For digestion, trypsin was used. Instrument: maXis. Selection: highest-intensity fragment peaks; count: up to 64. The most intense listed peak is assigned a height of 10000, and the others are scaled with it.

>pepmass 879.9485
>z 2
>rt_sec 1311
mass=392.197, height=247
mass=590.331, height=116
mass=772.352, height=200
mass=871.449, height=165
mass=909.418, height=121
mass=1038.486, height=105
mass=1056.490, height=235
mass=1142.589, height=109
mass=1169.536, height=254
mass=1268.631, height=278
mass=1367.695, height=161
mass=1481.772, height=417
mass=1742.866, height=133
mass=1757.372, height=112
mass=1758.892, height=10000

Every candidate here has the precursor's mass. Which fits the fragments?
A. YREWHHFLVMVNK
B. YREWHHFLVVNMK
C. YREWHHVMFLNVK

YREWHHFLVVNMK, labeled B. A count of matched b and y ions gives 5 for A, 8 for B and 2 for C.

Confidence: 99%
Fragment annotation:
392.197 → y3
590.331 → y5
772.352 → b5
871.449 → p-NH3 2+
909.418 → b6
1038.486 → b7-H2O
1056.490 → b7
1268.631 → b9
1367.695 → b10
1481.772 → b11
1758.892 → p